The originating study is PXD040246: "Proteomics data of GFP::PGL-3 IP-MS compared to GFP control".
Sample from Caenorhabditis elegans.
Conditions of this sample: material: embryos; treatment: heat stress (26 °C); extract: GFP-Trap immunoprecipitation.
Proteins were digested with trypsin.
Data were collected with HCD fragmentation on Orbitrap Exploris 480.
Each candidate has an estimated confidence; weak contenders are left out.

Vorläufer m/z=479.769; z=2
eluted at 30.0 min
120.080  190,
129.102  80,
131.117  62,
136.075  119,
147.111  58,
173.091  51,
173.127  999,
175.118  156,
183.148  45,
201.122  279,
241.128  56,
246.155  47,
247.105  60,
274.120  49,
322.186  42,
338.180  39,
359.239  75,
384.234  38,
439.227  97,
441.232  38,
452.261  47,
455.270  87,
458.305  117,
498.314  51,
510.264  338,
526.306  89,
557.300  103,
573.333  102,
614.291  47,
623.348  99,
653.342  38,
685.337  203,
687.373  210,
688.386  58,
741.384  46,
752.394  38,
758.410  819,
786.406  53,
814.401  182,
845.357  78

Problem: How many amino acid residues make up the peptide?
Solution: A total of 9 residues.

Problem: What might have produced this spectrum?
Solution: SIANDVLAR (0.99)

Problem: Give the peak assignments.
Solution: y(1) = 175.118, y(2) = 246.155, y(3) = 359.239, y(4) = 458.305, y(5) = 573.333, y(6) = 687.373, y(7) = 758.410, b(2) = 201.122, y(7)-NH3 = 741.384, a(2) = 173.127

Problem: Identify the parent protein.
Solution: CAP-G condensin subunit (capg-2, Q20818), residues 518 to 526.

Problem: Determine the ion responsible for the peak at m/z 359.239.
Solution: The ion y(3) gives the peak at m/z 359.239; it corresponds to the last 3 residues (LAR), charge 1+.